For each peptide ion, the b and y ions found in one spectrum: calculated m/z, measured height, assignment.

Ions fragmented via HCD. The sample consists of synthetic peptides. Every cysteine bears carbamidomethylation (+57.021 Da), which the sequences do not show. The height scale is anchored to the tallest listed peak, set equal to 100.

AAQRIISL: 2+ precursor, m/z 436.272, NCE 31
132.102 96 y1
143.081 19 b2
214.124 11 b4++
219.134 100 y2
270.666 7 b5++
271.140 5 b3
427.241 83 b4
540.325 97 b5
601.403 23 y5
653.409 77 b6
729.462 62 y6
740.441 39 b7
800.499 17 y7

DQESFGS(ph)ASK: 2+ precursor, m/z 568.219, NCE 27
147.113 11 y1
234.145 5 y2
244.093 100 b2
305.182 7 y3
373.135 30 b3
460.167 6 b4
529.202 18 y5
676.270 23 y6
763.302 62 y7
892.345 45 y8

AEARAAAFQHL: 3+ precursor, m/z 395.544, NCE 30
132.102 14 y1
201.087 25 b2
214.616 2 b4++
269.161 100 y2
272.648 4 y4++
379.203 12 y7++
397.219 7 y3
428.225 9 b4
492.772 66 y9++
499.262 13 b5
527.265 2 b10++
544.288 11 y4
557.294 38 y10++
570.299 29 b6
615.325 10 y5
641.337 15 b7
686.362 3 y6
788.405 2 b8

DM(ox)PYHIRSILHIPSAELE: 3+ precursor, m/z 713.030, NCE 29
148.060 68 y1
261.145 54 y2
263.070 27 b2
461.224 1 y4
523.186 1 b4
565.277 2 b9++
621.819 11 b10++
645.309 24 y6
660.245 2 b5
690.348 74 b11++
746.890 57 b12++
758.393 4 y7
773.329 1 b6
795.417 2 b13++
807.952 34 y14++
838.932 7 b14++
874.451 12 b15++
889.483 2 y15++
895.452 1 y8
938.010 35 y16++
938.972 100 b16++
995.514 14 b17++
1129.546 2 b9
1242.630 9 b10
1379.689 2 b11

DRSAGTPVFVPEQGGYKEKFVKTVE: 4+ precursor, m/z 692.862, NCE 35
148.060 20 y1
247.129 6 y2
294.640 3 b6++
343.167 43 b7++
348.177 3 y3
392.701 11 b8++
430.204 2 b4
466.235 11 b9++
476.271 19 y4
487.226 5 b5
575.340 8 y5
580.305 32 y15+++
588.274 69 b6
613.328 4 y16+++
664.366 3 y11++
722.408 5 y6
756.906 12 y13++
784.395 100 b8
821.428 14 y14++
850.503 4 y7
869.954 82 y15++
919.488 7 y16++
931.463 55 b9
993.023 4 y17++
1030.532 13 b10
1384.747 3 y12

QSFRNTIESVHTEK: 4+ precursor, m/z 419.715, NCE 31
147.113 45 y1
216.098 5 b2
257.635 37 y4++
276.155 7 y2
307.169 8 y5++
350.685 18 y6++
377.203 47 y3
415.206 100 y7++
433.886 3 b11+++
438.565 5 y11+++
471.748 8 y8++
487.588 3 y12+++
510.583 12 b13+++
514.262 82 y4
519.267 17 b4
579.293 8 y10++
613.330 16 y5
700.362 43 y6
734.358 3 b6
829.405 41 y7